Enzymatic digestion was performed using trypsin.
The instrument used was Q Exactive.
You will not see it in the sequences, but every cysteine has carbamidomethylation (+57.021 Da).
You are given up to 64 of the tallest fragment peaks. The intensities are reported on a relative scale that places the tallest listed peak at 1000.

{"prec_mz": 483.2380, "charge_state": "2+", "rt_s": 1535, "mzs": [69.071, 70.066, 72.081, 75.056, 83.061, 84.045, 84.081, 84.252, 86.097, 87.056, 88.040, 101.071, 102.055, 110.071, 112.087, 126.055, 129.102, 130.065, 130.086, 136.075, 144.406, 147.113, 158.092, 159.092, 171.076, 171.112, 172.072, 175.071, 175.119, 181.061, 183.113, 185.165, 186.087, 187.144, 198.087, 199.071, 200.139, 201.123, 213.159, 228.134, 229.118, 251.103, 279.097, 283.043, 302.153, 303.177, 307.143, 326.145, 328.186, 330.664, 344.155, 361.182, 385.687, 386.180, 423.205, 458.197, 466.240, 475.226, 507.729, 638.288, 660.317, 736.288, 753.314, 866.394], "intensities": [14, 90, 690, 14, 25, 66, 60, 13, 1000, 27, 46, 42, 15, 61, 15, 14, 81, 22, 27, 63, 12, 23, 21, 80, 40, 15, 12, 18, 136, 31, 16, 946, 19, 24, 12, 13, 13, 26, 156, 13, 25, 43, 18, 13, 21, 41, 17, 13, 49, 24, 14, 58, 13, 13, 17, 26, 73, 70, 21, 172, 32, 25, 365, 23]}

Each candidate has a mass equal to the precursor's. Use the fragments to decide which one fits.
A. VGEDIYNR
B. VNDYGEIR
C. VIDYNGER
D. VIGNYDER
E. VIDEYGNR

Answer: C

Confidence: 99%
Marked peaks: 72.081 immonium V | 84.045 immonium E-18 | 86.097 immonium L/I | 87.056 immonium N | 88.040 immonium D | 102.055 immonium E | 112.087 immonium R-17 | 136.075 immonium Y | 158.092 y1-17 | 172.072 int NG | 175.119 y1 | 185.165 a2 | 201.123 int ID-28 | 213.159 b2 | 229.118 int ID | 251.103 int DY-28 | 279.097 int DY | 328.186 b3 | 344.155 y3-17 | 361.182 y3 | 458.197 y4-17 | 475.226 y4 | 638.288 y5 | 736.288 y6-17 | 753.314 y6 | 866.394 y7